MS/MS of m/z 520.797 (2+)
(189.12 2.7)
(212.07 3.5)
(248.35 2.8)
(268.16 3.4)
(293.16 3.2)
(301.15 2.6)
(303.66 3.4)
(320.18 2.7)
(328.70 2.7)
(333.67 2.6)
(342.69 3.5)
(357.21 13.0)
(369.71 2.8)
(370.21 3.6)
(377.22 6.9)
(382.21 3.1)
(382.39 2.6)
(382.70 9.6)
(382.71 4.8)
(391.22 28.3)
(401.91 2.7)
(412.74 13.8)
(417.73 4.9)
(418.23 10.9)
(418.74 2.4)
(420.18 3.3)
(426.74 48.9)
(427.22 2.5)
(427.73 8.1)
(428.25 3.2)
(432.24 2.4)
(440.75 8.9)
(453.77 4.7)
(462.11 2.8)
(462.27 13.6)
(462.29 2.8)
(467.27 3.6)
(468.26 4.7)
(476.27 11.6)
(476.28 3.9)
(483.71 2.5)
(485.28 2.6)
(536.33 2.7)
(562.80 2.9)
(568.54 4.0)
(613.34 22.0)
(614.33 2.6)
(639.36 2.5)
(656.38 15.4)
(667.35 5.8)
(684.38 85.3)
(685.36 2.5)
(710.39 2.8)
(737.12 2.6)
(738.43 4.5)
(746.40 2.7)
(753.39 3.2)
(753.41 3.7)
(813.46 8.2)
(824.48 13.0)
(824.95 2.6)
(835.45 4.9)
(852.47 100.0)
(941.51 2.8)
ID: VQRTQAPAVA, 0.99
Modified residues: none; Share of listed intensity explained: 72%; Bonds covered: 8 of 9; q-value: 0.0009; Protein match: Small ribosomal subunit protein uS5 (Rps2, P25444); Protein positions: 282-291; Species: Mus musculus
Annotation: 852.47 b8; 684.38 b6; 426.74 b8++; 391.22 b7++; 613.34 b5; 656.38 a6; 357.21 y4; 824.48 a8; 476.27 b9++; 418.23 b8-NH3++; 382.70 b7-NH3++; 813.46 y8; 667.35 b6-NH3; 835.45 b8-NH3; 417.73 b8-H2O++; 468.26 b4-NH3; 467.27 b4-H2O; 342.69 b6++; 428.25 y5; 382.21 b7-H2O++; 941.51 y9; 301.15 int. TQA; 485.28 b4; 639.36 y7-H2O

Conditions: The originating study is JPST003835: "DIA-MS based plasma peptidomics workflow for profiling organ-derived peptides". Material from Mus musculus was analysed. The study builds a DIA-MS peptidomics workflow for mouse plasma, using organ-derived peptides to make empirical spectral libraries. Peptide extracts from plasma and eleven organs were acquired by DDA and DIA, used to build libraries, and then applied to plasma DIA data. Sample conditions: material: kidney; extract: endogenous peptide extract. No enzymatic digestion preceded the measurement of these peptides. Instrument of acquisition: timsTOF HT.